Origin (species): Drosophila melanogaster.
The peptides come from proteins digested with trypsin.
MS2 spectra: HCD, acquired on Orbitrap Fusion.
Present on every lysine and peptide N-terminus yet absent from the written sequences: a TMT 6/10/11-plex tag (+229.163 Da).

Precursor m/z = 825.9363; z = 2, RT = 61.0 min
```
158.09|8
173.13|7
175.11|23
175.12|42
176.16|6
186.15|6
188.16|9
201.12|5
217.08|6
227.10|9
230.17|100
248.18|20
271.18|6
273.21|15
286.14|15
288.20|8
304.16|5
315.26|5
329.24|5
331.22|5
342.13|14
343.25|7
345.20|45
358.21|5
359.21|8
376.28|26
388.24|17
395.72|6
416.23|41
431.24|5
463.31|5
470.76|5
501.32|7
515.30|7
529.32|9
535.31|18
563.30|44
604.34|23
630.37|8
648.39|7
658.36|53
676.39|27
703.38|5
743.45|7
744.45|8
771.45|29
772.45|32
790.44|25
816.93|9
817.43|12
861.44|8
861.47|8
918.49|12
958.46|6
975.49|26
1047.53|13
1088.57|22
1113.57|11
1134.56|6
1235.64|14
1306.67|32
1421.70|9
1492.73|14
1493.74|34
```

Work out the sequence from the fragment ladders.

For precursor m/z 825.9363 and charge 2+: neutral mass 1649.858 Da.

Take water plus a proton (19.018) as the start and read the y series from the C-terminus:
y1 175.12: +156.10 = R
y2 288.20: +113.08 = L/I
y ion 604.34: +316.14 = unidentified residues
y ion 861.44: +257.10 = a mass that would fit A + W, or E + Q
y ion 975.49: +114.05 = N
y ion 1088.57: +113.08 = L/I
y ion 1235.64: +147.07 = F
y ion 1306.67: +71.03 = A
Going from the last y ion to the whole peptide (MH+): 344.20 = D with the terminal +229.16

b-ion ladder, read starting at the N-terminus, from a single proton (1.007):
b1 345.20: +344.19 = D with the terminal +229.16
b2 416.23: +71.03 = A
b3 563.30: +147.07 = F
b4 676.39: +113.09 = L/I
b5 790.44: +114.05 = N
b6 861.47: +71.03 = A
b7 918.49: +57.02 = G
b8 1047.53: +129.04 = E
b9 1134.56: +87.03 = S

Given the precursor mass, the b ion at 1134.56 and the y ion at 288.20 break bonds that are 229.11 apart: a mass that would fit Q + T

What the steps support is DAFLNAGES<229.11>LR; they leave the rest open. L stands for leucine or isoleucine, which have the same mass.

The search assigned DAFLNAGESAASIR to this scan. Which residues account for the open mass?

229.11: AAS, 229.106 by calculation
Total: 1649.858 Da calculated, 1649.858 Da from the precursor.

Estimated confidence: firm
Assignments:
ion	m/z
cleaved tag	230.17
b1	345.20
b3	563.30
y1	175.12
b2	416.23
y13	1306.67
b4	676.39
y10	975.49
b5	790.44
y6	604.34
y11	1088.57
a3	535.31
a2	388.24
y12	1235.64
b8	1047.53
p-NH3++	817.43
b7	918.49
p-H2O++	816.93
y1-NH3	158.09
b6	861.47
y9	861.44
y2	288.20
internal SI-CO	173.13
a4	648.39
b9	1134.56
y2-NH3	271.18
y10-NH3	958.46
internal ES	217.08
internal SI	201.12
y3-NH3	358.21